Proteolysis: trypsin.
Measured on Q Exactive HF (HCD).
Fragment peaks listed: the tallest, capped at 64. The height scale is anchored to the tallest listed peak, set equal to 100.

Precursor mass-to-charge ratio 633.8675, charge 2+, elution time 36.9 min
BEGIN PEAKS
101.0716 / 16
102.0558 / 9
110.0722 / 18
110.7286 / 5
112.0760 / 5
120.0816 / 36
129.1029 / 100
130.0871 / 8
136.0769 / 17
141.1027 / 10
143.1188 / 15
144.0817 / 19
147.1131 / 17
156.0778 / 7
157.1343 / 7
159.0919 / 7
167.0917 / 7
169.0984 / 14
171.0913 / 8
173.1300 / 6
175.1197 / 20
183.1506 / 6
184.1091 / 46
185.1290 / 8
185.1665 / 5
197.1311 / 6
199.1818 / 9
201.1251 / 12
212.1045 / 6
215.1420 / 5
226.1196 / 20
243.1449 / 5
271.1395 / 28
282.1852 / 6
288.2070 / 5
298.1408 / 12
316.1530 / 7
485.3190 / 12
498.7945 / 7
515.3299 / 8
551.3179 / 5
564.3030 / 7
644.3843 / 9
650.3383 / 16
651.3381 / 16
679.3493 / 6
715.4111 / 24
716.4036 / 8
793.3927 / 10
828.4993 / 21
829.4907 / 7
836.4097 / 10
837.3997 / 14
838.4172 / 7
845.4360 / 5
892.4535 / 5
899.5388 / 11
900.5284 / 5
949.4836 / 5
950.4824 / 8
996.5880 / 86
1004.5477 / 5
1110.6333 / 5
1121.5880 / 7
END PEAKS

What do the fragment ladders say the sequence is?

For precursor m/z 633.8675 and charge 2+: neutral mass 1265.720 Da.

With water plus a proton (19.018) as the starting point, the y ladder from the C-terminus reads:
y1 175.1197: +156.1019 = R
y2 288.2070: +113.0873 = L/I
y4 515.3299: +227.1229 = a mass that would fit A + R, or L/I + N, or Q + V
y5 644.3843: +129.0544 = E
y6 715.4111: +71.0268 = A
y7 828.4993: +113.0882 = L/I
y8 899.5388: +71.0395 = A
y9 996.5880: +97.0492 = P
y10 1110.6333: +114.0453 = N
Going from the last y ion to the whole peptide (MH+): 156.09 = V with the terminal +57.02

Reading, N- to C-terminus: [Carbamidomethyl]-VNPALAE[227.1229 Da]LR (unresolved stretches are given as masses). L is written for L/I.

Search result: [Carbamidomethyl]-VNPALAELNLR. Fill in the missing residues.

LN accounts for the 227.1229 gap (calc. 227.127).
Total: 1265.709 Da calculated, 1265.720 Da from the precursor.

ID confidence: high, 85%
Peak assignments: y1 175.12, y2 288.21, y4 515.33, y5 644.38, y6 715.41, y7 828.50, y8 899.54, y9 996.59, y9^2+ 498.79, y10 1110.63, b2 271.14, a1 129.10, a2 243.14, immonium E 102.06